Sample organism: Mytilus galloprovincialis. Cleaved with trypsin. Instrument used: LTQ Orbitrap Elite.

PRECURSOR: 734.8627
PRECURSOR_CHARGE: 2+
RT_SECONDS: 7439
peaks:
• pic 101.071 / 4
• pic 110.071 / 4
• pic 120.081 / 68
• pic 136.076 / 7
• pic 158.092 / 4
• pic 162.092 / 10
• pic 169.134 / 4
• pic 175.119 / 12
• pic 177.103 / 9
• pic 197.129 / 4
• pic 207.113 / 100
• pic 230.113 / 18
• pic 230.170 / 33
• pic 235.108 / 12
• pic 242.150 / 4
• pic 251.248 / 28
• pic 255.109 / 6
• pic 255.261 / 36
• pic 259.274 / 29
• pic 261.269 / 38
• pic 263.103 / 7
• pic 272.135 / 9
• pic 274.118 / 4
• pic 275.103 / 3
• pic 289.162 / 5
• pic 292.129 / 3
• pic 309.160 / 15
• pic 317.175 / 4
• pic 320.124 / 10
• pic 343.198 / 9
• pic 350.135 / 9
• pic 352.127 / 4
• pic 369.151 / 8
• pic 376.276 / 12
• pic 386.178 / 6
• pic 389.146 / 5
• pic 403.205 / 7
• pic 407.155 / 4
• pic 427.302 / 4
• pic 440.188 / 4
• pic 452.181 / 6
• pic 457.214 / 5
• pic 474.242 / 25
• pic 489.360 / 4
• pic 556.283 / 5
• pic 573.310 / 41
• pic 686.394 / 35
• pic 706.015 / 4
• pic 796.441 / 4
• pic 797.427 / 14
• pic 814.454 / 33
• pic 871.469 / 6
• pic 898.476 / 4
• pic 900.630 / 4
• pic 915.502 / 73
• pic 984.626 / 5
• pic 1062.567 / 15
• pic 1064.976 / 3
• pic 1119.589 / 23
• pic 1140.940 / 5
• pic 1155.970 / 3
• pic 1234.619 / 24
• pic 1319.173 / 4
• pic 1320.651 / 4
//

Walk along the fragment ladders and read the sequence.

In neutral form, the 2+ precursor at m/z 734.8627 has a mass of 1467.711 Da.

y ladder as read from the C-terminus, with water plus a proton (19.018) as the base:
y1 175.119: +156.101 = R
y2 289.162: +114.043 = N
y3 403.205: +114.043 = N
y4 474.242: +71.037 = A
y5 573.310: +99.068 = V
y6 686.394: +113.084 = L/I
y7 814.454: +128.060 = Q
y8 915.502: +101.048 = T
y9 1062.567: +147.065 = F
y10 1119.589: +57.022 = G
y11 1234.619: +115.030 = D
Last y ion to whole peptide (MH+): 234.10 = tentatively A + Y, or F + S, or H + P, order unknown

For the b series, read from the N-terminus and start from a proton (1.007):
b2 235.108: +234.101 = tentatively A + Y, or F + S, or H + P, order unknown
b3 350.135: +115.027 = D
b4 407.155: +57.020 = G

Reading, N- to C-terminus: (234.101 Da)DGFTQLVANNR (unresolved stretches are given as masses). Any L could be I.

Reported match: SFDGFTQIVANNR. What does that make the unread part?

- SF: calculated 234.100, observed 234.101
Its calculated mass is 1467.711 Da, and the precursor gives 1467.711.

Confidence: very strong
Peak identities:
immonium Q: 101.071
immonium F: 120.081
y1-NH3: 158.092
y1: 175.119
a2: 207.113
internal-TQ: 230.113
b2: 235.108
internal-QI: 242.150
internal-FD: 263.103
y2-NH3: 272.135
y2: 289.162
internal-FDG: 320.124
internal-TQI: 343.198
b3: 350.135
y3-NH3: 386.178
b4-H2O: 389.146
y3: 403.205
b4: 407.155
y4-NH3: 457.214
y4: 474.242
y5-NH3: 556.283
y5: 573.310
y6: 686.394
y7-NH3: 797.427
y7: 814.454
y8-NH3: 898.476
y8: 915.502
y9: 1062.567
y10: 1119.589
y11: 1234.619